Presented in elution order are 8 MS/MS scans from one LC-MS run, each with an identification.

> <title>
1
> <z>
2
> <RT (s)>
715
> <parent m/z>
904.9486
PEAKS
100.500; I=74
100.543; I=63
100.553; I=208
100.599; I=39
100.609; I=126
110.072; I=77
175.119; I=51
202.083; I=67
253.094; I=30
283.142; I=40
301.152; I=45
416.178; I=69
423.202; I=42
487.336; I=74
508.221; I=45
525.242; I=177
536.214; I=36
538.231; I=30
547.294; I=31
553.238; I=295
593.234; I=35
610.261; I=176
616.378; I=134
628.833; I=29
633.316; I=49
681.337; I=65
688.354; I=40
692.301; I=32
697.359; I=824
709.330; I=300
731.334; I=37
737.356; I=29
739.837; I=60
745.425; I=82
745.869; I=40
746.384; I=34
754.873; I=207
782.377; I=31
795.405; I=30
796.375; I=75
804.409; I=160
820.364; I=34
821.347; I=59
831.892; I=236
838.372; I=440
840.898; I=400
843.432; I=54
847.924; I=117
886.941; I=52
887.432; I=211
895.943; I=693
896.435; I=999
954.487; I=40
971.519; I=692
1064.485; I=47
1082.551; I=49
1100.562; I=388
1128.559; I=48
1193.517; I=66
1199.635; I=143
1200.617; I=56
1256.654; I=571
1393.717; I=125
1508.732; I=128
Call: NSVDHGVEPEEERIAK 99%
Precursor mass error: +7.0 ppm; Cleavages seen: 14 of 15; Organism: Nitratidesulfovibrio vulgaris
Peak labels: 896.435 [prec-17(2+)], 697.359 [y12(2+)], 895.943 [prec-18(2+)], 971.519 [y8], 1256.654 [y11], 838.372 [b8], 1100.562 [y9], 709.330 [b7], 553.238 [b5], 831.892 [b15(2+)], 754.873 [y13(2+)], 525.242 [a5], 610.261 [b6], 804.409 [y14(2+)], 1199.635 [y10], 616.378 [y5], 1508.732 [y13], 1393.717 [y12], 847.924 [y15(2+)], 745.425 [y6], 110.072 [imm(H)], 796.375 [b14(2+)], 487.336 [y4], 416.178 [b4], 202.083 [b2], 1193.517 [b11], 681.337 [a7], 739.837 [b13(2+)], 821.347 [b8-17], 1082.551 [y9-18], 301.152 [b3], 423.202 [internal-HGVE], 688.354 [y12-18(2+)], 954.487 [y8-17], 745.869 [y13-18(2+)], 283.142 [b3-18], 536.214 [b5-17], 593.234 [b6-17], 820.364 [b8-18], 692.301 [b7-17], 253.094 [internal-DH], 795.405 [y14-18(2+)], 628.833 [y11(2+)]

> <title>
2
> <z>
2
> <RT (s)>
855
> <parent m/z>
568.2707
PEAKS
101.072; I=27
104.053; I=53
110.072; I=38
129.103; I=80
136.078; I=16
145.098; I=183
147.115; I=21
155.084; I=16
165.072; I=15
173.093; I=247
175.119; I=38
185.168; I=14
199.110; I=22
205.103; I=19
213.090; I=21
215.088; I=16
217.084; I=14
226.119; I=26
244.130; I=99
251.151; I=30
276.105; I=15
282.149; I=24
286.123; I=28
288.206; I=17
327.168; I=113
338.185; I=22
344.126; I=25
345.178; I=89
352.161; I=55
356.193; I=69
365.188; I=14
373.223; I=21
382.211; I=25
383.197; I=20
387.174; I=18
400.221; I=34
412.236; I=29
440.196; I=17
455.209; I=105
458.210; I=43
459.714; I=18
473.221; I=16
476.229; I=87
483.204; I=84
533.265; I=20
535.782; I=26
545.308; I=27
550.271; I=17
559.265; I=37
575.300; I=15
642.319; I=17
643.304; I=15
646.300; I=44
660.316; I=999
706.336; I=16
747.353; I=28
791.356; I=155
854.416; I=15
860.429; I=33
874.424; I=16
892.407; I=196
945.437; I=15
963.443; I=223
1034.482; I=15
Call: M[Oxidation]QLTPNEMR 90%
Precursor mass error: +9.4 ppm; Cleavages seen: 4 of 8; Organism: Nitratidesulfovibrio vulgaris
Peak labels: 104.053 [imm(M)], 646.300 [y5], 175.119 [y1], 559.265 [prec-18(2+)], 860.429 [y7], 747.353 [y6], 101.072 [imm(Q)], 276.105 [b2]

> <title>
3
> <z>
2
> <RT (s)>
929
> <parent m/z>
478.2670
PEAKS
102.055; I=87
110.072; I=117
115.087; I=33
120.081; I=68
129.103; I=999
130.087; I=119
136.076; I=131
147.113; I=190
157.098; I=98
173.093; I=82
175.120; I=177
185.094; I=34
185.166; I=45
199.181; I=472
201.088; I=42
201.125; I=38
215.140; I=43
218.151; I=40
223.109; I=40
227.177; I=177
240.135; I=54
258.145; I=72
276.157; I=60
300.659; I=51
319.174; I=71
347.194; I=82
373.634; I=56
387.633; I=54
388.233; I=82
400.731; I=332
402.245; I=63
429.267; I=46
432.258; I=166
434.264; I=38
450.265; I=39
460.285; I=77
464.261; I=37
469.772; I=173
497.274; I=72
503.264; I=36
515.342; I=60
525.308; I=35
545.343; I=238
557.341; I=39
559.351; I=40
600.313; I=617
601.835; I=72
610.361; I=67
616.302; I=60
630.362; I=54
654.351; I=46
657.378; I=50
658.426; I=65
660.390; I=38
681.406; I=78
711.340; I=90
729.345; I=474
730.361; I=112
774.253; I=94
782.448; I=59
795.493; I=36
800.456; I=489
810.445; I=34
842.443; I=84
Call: LIEPDNVR 99%
Precursor mass error: +6.3 ppm; Cleavages seen: 6 of 7; Organism: Nitratidesulfovibrio vulgaris
Peak labels: 600.313 [y5], 199.181 [a2], 175.120 [y1], 227.177 [b2], 711.340 [y6-18], 102.055 [imm(E)], 842.443 [y7], 388.233 [y3], 300.659 [y5(2+)], 503.264 [y4]

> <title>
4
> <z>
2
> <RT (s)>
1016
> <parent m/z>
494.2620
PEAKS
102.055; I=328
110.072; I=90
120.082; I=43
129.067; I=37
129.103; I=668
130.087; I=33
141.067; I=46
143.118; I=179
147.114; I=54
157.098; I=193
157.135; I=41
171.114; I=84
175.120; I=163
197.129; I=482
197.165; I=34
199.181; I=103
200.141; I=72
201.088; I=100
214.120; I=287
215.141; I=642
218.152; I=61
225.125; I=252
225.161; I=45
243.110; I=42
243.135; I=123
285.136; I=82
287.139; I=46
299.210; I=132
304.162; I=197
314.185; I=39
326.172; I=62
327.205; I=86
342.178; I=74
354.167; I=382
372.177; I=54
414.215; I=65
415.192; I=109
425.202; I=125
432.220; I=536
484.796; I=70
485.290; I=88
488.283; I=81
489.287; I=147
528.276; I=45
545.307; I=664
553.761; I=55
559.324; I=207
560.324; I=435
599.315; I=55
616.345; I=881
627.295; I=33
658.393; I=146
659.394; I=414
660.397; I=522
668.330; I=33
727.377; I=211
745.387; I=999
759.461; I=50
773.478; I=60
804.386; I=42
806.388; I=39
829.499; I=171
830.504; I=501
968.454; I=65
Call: ELEALQER 99%
Precursor mass error: +6.2 ppm; Cleavages seen: 6 of 7; Organism: Nitratidesulfovibrio vulgaris
Peak labels: 745.387 [y6], 616.345 [y5], 545.307 [y4], 215.141 [a2], 432.220 [y3], 354.167 [b3-18], 102.055 [a1], 225.125 [b2-18], 727.377 [y6-18], 304.162 [y2], 175.120 [y1], 425.202 [b4-18], 243.135 [b2], 415.192 [y3-17], 201.088 [internal-EA], 414.215 [y3-18], 599.315 [y5-17], 372.177 [b3], 287.139 [y2-17], 528.276 [y4-17]
Another precursor seems to contribute: GVGLVAGNVAK, 2+, precursor 492.80. Ions: 147.114 [y1], 157.098 [b2], 214.120 [b3], 218.152 [y2], 327.205 [b4], 488.283 [y5], 559.324 [y6], 658.393 [y7]

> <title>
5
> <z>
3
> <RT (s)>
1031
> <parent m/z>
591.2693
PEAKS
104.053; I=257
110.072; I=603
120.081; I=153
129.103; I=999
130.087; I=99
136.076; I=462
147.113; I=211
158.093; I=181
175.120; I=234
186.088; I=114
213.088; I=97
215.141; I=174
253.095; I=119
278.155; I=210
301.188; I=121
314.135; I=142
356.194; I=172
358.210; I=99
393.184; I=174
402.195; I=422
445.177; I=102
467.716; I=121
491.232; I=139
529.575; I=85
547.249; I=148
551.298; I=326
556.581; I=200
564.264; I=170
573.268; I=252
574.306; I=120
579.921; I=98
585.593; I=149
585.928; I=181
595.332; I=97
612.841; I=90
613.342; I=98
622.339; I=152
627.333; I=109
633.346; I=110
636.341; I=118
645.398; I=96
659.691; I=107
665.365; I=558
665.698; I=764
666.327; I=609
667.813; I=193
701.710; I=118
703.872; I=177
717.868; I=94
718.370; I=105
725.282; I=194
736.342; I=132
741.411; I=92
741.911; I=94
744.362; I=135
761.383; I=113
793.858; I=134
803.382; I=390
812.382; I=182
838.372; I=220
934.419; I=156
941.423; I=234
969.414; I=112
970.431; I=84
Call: NADHSEALMHDTFQR 99%
Precursor mass error: +6.6 ppm; Cleavages seen: 9 of 14; Organism: Nitratidesulfovibrio vulgaris
Peak labels: 666.327 [y5], 110.072 [imm(H)], 402.195 [y6(2+)], 803.382 [y6], 551.298 [y4], 104.053 [imm(M)], 175.120 [y1], 941.423 [a9], 838.372 [b8], 725.282 [b7], 667.813 [y11(2+)], 585.928 [prec-17(3+) 13C], 158.093 [a2], 934.419 [y7], 120.081 [imm(F)], 585.593 [prec-17(3+)], 491.232 [y12(3+)], 793.858 [y13(2+)], 736.342 [y12(2+)], 467.716 [y7(2+)], 186.088 [b2], 969.414 [b9], 529.575 [y13(3+)]

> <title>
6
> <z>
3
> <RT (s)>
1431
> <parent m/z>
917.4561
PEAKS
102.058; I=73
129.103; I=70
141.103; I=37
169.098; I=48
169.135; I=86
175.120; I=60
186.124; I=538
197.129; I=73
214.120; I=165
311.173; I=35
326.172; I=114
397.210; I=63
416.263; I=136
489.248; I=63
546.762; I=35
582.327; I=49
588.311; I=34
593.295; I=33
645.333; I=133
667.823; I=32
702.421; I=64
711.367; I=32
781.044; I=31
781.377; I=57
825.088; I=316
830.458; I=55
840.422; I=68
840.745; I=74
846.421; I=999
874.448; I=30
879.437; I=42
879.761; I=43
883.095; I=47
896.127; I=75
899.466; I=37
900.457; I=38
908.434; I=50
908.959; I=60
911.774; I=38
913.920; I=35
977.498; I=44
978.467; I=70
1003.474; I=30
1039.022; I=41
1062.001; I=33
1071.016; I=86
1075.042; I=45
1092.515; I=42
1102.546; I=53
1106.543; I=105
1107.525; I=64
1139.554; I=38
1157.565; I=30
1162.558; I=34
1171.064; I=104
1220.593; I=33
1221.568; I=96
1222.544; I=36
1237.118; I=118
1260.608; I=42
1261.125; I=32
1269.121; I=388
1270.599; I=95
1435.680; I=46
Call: NVPVEAGKEYEVTIEDM[Oxidation]GKGGDGIAR 99%
Precursor mass error: +8.6 ppm; Cleavages seen: 17 of 25; Organism: Methanococcus maripaludis
Peak labels: 846.421 [y24(3+)], 186.124 [a2], 1269.121 [y24(2+)], 214.120 [b2], 416.263 [y4], 645.333 [y7], 1237.118 [y24-64(2+)], 326.172 [internal-PVE], 1106.543 [y21(2+)], 1171.064 [y22(2+)], 1221.568 [y12], 1071.016 [y20(2+)], 169.135 [internal-VP-28], 197.129 [internal-VP], 978.467 [y18(2+)], 489.248 [y10(2+)], 397.210 [internal-PVEA], 175.120 [y1], 830.458 [y9], 582.327 [internal-PVEAGK], 1435.680 [y14], 977.498 [y10], 1092.515 [y11], 1260.608 [y24-17(2+)], 879.437 [y25(3+)], 1039.022 [y20-64(2+)], 911.774 [prec-17(3+)], 546.762 [y11(2+)], 311.173 [b3], 588.311 [y6], 1162.558 [y22-17(2+)], 1062.001 [y20-18(2+)], 593.295 [b6-17], 1220.593 [y23(2+)], 667.823 [y13(2+)], 1157.565 [y12-64]

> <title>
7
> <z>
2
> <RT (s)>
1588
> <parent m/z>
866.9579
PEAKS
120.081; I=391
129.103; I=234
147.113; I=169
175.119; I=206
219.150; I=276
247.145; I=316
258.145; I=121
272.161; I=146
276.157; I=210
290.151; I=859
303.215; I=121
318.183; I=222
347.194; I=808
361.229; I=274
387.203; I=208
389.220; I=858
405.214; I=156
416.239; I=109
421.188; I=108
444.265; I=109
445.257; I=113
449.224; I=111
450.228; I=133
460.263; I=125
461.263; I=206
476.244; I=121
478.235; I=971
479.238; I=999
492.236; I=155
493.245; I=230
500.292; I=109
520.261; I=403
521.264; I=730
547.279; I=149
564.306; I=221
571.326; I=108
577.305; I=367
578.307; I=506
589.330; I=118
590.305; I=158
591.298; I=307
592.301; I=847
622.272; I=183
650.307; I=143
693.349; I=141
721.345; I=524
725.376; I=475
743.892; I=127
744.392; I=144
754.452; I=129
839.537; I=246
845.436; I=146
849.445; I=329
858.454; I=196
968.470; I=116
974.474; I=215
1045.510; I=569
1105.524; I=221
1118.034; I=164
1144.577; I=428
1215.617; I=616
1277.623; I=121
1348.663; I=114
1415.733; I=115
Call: VFASIAVAEEFHEKR 99%
Precursor mass error: +3.9 ppm; Cleavages seen: 10 of 14; Organism: Nitratidesulfovibrio vulgaris
Peak labels: 1215.617 [y10], 1045.510 [y8], 1144.577 [y9], 120.081 [imm(F)], 247.145 [b2], 219.150 [a2], 318.183 [b3], 974.474 [y7], 387.203 [b4-18], 175.119 [y1], 405.214 [b4], 845.436 [y6], 272.161 [internal-ASI], 744.392 [y13(2+) 13C], 743.892 [y13(2+)], 303.215 [y2], 1415.733 [y12], 500.292 [b5-18], 571.326 [b6-18]

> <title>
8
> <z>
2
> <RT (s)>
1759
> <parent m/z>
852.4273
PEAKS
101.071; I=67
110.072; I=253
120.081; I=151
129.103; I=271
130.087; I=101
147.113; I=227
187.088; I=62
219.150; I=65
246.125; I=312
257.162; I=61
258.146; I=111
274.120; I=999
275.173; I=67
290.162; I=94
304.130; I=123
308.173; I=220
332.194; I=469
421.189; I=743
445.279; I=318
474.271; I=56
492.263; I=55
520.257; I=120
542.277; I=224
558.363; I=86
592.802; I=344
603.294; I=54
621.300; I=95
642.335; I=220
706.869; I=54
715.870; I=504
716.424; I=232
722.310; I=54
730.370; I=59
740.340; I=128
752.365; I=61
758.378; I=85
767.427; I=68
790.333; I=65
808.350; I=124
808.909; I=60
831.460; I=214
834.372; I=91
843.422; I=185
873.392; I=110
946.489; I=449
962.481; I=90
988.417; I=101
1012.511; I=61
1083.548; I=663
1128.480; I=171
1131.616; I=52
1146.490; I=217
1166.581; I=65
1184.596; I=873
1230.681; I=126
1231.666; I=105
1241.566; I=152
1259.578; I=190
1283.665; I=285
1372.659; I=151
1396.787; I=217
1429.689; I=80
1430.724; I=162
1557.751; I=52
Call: SWFVTHDDGTILGQK 99%
Precursor mass error: +5.0 ppm; Cleavages seen: 13 of 14; Organism: Nitratidesulfovibrio vulgaris
Peak labels: 274.120 [b2], 1184.596 [y11], 421.189 [b3], 1083.548 [y10], 715.870 [y13(2+)], 332.194 [y3], 946.489 [y9], 592.802 [y11(2+)], 445.279 [y4], 246.125 [a2], 1283.665 [y12], 129.103 [y1-18], 110.072 [imm(H)], 147.113 [y1], 542.277 [y10(2+)], 642.335 [y12(2+)], 1146.490 [b10], 831.460 [y8], 1259.578 [b11], 843.422 [prec-18(2+)], 1128.480 [b10-18], 1430.724 [y13], 1241.566 [b11-18], 120.081 [imm(F)], 1372.659 [b12], 520.257 [b4], 258.146 [y2-17], 873.392 [b7], 130.087 [y1-17], 988.417 [b8], 621.300 [b5], 558.363 [y5], 1429.689 [b13], 275.173 [y2], 101.071 [imm(Q)], 1166.581 [y11-18], 257.162 [y2-18], 808.909 [y14(2+)], 492.263 [a4], 603.294 [b5-18], 706.869 [y13-18(2+)], 1557.751 [b14]
Another precursor seems to contribute: GLHPSGLQDILVNNVK, 2+, precursor 852.48. Ions: 308.173 [b3], 474.271 [y4], 1131.616 [b11], 1230.681 [b12], 1396.787 [y13]

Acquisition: The study's record names Nitratidesulfovibrio vulgaris str. Hildenborough and Methanococcus maripaludis S2. Recorded for this sample: material: whole cells; medium: CCMA medium, anaerobic, 37 °C; time: stationary phase. The protein sample was treated with trypsin for digestion. The mass spectrometer used was Orbitrap Exploris 480, with HCD as the fragmentation method.